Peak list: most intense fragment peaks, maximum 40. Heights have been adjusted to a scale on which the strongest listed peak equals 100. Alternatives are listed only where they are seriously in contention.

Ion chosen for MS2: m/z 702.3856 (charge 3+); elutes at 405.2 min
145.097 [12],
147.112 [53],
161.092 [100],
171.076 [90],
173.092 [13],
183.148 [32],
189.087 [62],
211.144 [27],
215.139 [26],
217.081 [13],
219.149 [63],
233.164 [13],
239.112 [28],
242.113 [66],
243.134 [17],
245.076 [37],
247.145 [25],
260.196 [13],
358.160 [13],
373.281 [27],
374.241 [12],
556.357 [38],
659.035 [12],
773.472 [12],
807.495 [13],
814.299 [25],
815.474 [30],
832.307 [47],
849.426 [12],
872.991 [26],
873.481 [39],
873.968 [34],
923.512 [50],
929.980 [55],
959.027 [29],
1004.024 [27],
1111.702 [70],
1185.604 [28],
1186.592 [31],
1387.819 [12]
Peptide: TSATDELFEPLKATIDLLK [firm]
Chemical formula: C95H157N21O32
Matched intensity: 65%
Cleavages seen: 10 of 18
Protein: AAA+ ATPase domain-containing protein (TRIADDRAFT_20411, B3RPT9)
Neutral mass: 2104.135 Da
Order not fixed by the main ion series: T1-S2, E6-L7, F8-E9, P10-K12, A13-D16
Fragment annotation: 145.097 -> int AT-CO, 147.112 -> y1, 161.092 -> a2, 171.076 -> b2-H2O, 173.092 -> int AT, 183.148 -> int PL-CO, 189.087 -> b2, 211.144 -> int PL, 215.139 -> int TI, 217.081 -> int TD, 242.113 -> b3-H2O, 243.134 -> int EL, 245.076 -> int DE, 260.196 -> y2, 358.160 -> int DEL, 373.281 -> y3, 556.357 -> y10 2+, 773.472 -> y7, 815.474 -> y14 2+, 872.991 -> y15 2+, 923.512 -> y16 2+, 959.027 -> y17 2+, 1111.702 -> y10, 1387.819 -> y12

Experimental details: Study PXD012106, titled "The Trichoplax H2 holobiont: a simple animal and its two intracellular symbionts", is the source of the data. The sample under study is from Trichoplax sp. H2. Conditions of this sample: material: whole animals. The protease here was trypsin. Setup: Q Exactive, HCD.